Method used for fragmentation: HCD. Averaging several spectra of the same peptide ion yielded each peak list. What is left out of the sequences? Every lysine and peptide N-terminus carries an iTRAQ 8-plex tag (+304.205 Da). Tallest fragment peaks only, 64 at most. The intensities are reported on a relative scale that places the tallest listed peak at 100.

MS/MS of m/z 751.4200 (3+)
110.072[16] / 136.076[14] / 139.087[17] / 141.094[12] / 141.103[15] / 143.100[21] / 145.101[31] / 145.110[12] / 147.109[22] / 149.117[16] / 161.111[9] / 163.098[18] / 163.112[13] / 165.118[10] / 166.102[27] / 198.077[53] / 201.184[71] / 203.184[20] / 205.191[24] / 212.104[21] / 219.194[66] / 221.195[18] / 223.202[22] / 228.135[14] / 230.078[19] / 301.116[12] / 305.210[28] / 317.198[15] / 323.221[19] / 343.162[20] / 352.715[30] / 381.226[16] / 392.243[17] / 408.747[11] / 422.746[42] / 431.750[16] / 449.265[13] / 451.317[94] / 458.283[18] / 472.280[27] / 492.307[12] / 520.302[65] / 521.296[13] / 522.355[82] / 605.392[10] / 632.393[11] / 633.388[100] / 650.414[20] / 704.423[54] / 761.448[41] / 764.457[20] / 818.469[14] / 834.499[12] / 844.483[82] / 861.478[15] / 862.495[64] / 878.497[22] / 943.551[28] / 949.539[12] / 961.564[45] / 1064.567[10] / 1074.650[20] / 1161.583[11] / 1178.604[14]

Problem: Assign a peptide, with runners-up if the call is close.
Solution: SGALAGTVLNDANNQAK
ID confidence: almost certain

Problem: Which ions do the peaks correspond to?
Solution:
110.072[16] [unassigned] / 136.076[14] [unassigned] / 139.087[17] [unassigned] / 141.094[12] [unassigned] / 141.103[15] [unassigned] / 143.100[21] [unassigned] / 145.101[31] [unassigned] / 145.110[12] [unassigned] / 147.109[22] [unassigned] / 149.117[16] [unassigned] / 161.111[9] [unassigned] / 163.098[18] [unassigned] / 163.112[13] [unassigned] / 165.118[10] [unassigned] / 166.102[27] [unassigned] / 198.077[53] [unassigned] / 201.184[71] [unassigned] / 203.184[20] [unassigned] / 205.191[24] [unassigned] / 212.104[21] [unassigned] / 219.194[66] [unassigned] / 221.195[18] [unassigned] / 223.202[22] [unassigned] / 228.135[14] [LN internal] / 230.078[19] [ND internal] / 301.116[12] [NDA internal] / 305.210[28] [tag ion] / 317.198[15] [y3-NH3^2+] / 323.221[19] [unassigned] / 343.162[20] [LND internal] / 352.715[30] [unassigned] / 381.226[16] [unassigned] / 392.243[17] [b1] / 408.747[11] [unassigned] / 422.746[42] [unassigned] / 431.750[16] [unassigned] / 449.265[13] [b2] / 451.317[94] [y1] / 458.283[18] [unassigned] / 472.280[27] [unassigned] / 492.307[12] [a3] / 520.302[65] [b3] / 521.296[13] [unassigned] / 522.355[82] [y2] / 605.392[10] [a4] / 632.393[11] [unassigned] / 633.388[100] [b4] / 650.414[20] [y3] / 704.423[54] [b5] / 761.448[41] [b6] / 764.457[20] [y4] / 818.469[14] [unassigned] / 834.499[12] [a7] / 844.483[82] [b7-H2O] / 861.478[15] [y5-NH3] / 862.495[64] [b7] / 878.497[22] [y5] / 943.551[28] [b8-H2O] / 949.539[12] [y6] / 961.564[45] [b8] / 1064.567[10] [y7] / 1074.650[20] [b9] / 1161.583[11] [y8-NH3] / 1178.604[14] [y8]

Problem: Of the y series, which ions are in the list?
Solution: y1, y2, y3, y4, y5, y6, y7 and y8.

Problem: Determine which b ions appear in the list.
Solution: b1, b2, b3, b4, b5, b6, b7, b8 and b9.

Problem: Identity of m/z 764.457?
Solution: Ion: y4. m/z: 764.457. Corresponds to the last 4 residues (NQAK), charge 1+.

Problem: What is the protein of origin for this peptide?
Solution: D-galactose/methyl-galactoside binding periplasmic protein MglB (mglB, P0AEE5), residues 270 to 286.